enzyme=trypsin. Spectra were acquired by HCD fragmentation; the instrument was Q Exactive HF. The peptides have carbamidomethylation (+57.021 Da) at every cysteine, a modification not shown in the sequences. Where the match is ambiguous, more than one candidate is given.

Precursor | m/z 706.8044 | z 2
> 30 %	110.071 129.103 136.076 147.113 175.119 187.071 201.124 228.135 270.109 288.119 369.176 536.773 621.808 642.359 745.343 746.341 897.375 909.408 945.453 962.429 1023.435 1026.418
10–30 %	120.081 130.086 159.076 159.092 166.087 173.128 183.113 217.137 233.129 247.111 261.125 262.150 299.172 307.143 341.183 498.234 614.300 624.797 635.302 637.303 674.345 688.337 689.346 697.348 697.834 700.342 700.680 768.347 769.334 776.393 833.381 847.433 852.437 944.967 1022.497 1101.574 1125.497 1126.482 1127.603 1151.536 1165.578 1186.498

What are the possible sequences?
DATVEEMM[Oxidation]LDSR (0.90); else DATVEEM[Oxidation]MLDSR (0.05)

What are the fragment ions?
y1 175.119; y2 262.150; y5 637.303; y6 768.347; y7 897.375; y8 1026.418; y9 1125.497; b2 187.071; b3 288.119; y7-CH4SO 833.381; y8-CH4SO 962.429; b3-H2O 270.109; b4-H2O 369.176; a2 159.076

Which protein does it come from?
phosphoethanolamine N-methyltransferase (F2P81_008015, A0A6A4T721), residues 11 to 22; number of other genes with the same peptide: 2.

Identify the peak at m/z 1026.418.
m/z: 1026.418 | Ion: y8 | Description: the last 8 residues (EEMMLDSR), charge 1+